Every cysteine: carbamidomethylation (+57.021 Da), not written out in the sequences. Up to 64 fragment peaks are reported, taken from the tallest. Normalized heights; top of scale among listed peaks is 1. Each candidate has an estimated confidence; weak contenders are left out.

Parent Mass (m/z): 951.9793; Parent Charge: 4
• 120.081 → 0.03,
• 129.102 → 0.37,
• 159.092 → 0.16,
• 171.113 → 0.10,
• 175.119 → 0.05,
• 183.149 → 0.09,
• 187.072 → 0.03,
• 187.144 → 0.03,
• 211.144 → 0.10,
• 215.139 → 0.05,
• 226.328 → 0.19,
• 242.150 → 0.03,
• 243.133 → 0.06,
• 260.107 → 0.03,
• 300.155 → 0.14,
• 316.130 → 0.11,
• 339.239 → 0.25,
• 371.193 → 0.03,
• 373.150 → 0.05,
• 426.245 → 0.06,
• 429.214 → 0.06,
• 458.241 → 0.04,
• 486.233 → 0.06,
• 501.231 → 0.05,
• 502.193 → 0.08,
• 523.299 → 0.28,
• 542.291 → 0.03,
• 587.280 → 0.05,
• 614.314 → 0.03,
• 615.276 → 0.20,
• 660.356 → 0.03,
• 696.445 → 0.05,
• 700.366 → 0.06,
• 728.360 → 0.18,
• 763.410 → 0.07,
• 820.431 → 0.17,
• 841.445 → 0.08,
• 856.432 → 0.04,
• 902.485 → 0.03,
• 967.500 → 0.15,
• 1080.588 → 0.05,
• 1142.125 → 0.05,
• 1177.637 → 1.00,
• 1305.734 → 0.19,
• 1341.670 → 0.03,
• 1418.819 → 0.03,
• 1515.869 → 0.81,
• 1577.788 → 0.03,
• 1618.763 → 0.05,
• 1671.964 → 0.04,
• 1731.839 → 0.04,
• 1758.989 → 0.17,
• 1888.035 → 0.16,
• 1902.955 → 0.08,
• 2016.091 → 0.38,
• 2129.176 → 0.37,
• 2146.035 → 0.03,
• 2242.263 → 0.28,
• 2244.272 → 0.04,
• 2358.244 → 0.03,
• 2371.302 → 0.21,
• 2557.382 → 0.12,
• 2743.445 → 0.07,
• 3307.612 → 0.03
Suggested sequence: IEQKYDADLENKLVDWIILQCAEDIEHPPPGR - 0.90
Formula: C169H262N44O54S
Error: +1.4 ppm
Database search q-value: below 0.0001
Source protein: Transgelin-3 (Tagln3, P37805)
Location: 18-49
Taxon: Rattus norvegicus
Annotated peaks: imm. W at 159.092, y1 at 175.119, a2 at 215.139, b2 at 243.133, b3 at 371.193, y4 at 426.245, y5 at 523.299, y6 at 660.356, y8 at 902.485, y14 at 1618.763, y15 at 1731.839, precursor++ at 1902.955, y18 at 2146.035
Probably co-isolated: IGEWELIQESGVPLKPLFGPGYTGIR [z=3] - b2 at 171.113, b3 at 300.155, b4 at 486.233, b5 at 615.276, b6 at 728.360, y7 at 763.410, y8 at 820.431, b7 at 841.445, y9 at 967.500, y10 at 1080.588, y11 at 1177.637, y12 at 1305.734, b12 at 1341.670, y13 at 1418.819, y14 at 1515.869, y16 at 1671.964, y17 at 1758.989, y18 at 1888.035, y19 at 2016.091, y20 at 2129.176, y21 at 2242.263, y22 at 2371.302, y23 at 2557.382, y25 at 2743.445

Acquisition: Derived from Rattus norvegicus. The proteins underwent trypsin digestion. Tandem mass spectra were obtained on Orbitrap Exploris 480.